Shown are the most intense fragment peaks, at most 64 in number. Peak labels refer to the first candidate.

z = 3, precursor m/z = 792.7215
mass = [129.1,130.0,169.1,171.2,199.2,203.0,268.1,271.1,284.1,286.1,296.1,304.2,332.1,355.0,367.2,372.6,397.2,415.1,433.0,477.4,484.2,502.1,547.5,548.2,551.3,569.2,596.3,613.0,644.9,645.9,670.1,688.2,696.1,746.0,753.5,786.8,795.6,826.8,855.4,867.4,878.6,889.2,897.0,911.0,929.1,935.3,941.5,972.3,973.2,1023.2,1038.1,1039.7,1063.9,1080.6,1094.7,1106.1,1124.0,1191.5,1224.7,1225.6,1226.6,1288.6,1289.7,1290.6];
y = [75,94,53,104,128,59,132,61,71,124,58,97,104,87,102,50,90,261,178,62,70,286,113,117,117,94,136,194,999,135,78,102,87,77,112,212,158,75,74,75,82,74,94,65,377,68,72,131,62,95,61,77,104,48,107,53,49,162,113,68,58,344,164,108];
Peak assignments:
130.0 → b1
199.2 → b2-H2O
286.1 → y2-H2O
304.2 → y2
332.1 → b3
415.1 → b4-H2O or y3-NH3
433.0 → b4
502.1 → b5-H2O
551.3 → y4-H2O
569.2 → y4
596.3 → y10(2+)
644.9 → y11(2+)
670.1 → b7-H2O
688.2 → b7
746.0 → y13(2+)
795.6 → y14(2+)
929.1 → y17(2+)
972.3 → y18(2+)
1023.2 → y19(2+)
1080.6 → y20(2+)
1094.7 → y9
1124.0 → y21(2+)
1191.5 → y10
1288.6 → y11
1289.7 → y11 13C
Likeliest peptide: (+42.01)-SSDTSPAVVTTPPPPSM(+15.99)PHKER
Conf.: 99%
Other candidates: none
Formula: C101H162N28O36S
Calculated mass: 2375.1427 Da
Mass error: -0.0 ppm
Bonds covered: 13 of 21
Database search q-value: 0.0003
Species: Mus musculus
Observed mass: 2375.143 Da
Order not fixed by the main ion series: P6-A7, P14-P18, H19-K20, E21-R22

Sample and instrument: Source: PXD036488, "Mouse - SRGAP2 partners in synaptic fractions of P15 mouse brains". The sample was obtained from Mus musculus. Sample details: strain: Swiss; material: brain synaptic membrane fraction; time: postnatal day 15; extract: co-immunoprecipitation, on-bead tryptic digest. The sample was digested using trypsin. The instrument in this experiment was Orbitrap Fusion; ions were fragmented by HCD. Low-resolution MS/MS; allow 0.5 m/z on fragment masses.